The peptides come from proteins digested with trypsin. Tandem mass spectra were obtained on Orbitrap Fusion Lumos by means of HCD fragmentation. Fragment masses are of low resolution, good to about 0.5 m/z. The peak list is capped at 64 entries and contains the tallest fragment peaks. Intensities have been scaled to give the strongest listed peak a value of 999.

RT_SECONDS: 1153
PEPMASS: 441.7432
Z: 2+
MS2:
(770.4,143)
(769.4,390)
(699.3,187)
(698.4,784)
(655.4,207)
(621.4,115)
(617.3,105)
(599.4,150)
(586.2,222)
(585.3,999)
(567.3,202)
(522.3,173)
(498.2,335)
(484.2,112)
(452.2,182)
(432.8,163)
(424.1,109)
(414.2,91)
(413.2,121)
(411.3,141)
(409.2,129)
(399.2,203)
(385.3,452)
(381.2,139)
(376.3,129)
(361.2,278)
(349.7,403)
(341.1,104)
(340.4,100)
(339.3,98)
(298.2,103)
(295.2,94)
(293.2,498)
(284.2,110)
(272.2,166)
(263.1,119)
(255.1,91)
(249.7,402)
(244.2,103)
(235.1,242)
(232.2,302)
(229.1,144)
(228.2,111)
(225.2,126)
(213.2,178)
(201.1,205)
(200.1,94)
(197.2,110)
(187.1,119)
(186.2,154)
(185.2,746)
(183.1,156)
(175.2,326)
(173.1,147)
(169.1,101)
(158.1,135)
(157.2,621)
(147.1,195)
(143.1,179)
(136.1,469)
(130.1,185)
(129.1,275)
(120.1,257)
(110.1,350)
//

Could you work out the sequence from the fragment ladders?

Precursor: m/z 441.7432; charge: 2+; neutral mass: 881.472 Da.

y ions in order from the C-terminus, measured from water plus a proton (19.018):
y1 175.2: +156.2 = R
y2 232.2: +57.0 = G
y3 361.2: +129.0 = E
y4 498.2: +137.0 = H
y5 585.3: +87.1 = S
y6 698.4: +113.1 = L/I
y7 769.4: +71.0 = A
MH+ minus the last y ion: 113.1 = L/I

b ions: N-terminus first, starting mass one proton (1.007):
b2 185.2: +184.2 = a gap that fits A + L/I, or P + S (order open)
b3 298.2: +113.0 = L/I
b5 522.3: +224.1 = a gap that fits H + S (order open)
From the last b ion to the whole peptide (MH+, less water): 342.2 = a gap that fits R + W (order open)

LALSHEGR matches; calculated mass 881.472 Da. The ladders do not distinguish L from I.

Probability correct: 0.99
Ions assigned: y1 at 175.2, y2 at 232.2, y3 at 361.2, y4 at 498.2, y4²⁺ at 249.7, y5 at 585.3, y5²⁺ at 293.2, y6 at 698.4, y6²⁺ at 349.7, y7 at 769.4, b2 at 185.2, b3 at 298.2, b5 at 522.3, y5-H2O at 567.3, a2 at 157.2, b4 or y7²⁺ at 385.3, prec-H2O²⁺ at 432.8, imm. H at 110.1, y5+i at 586.2, y6+i at 699.3, y7+i at 770.4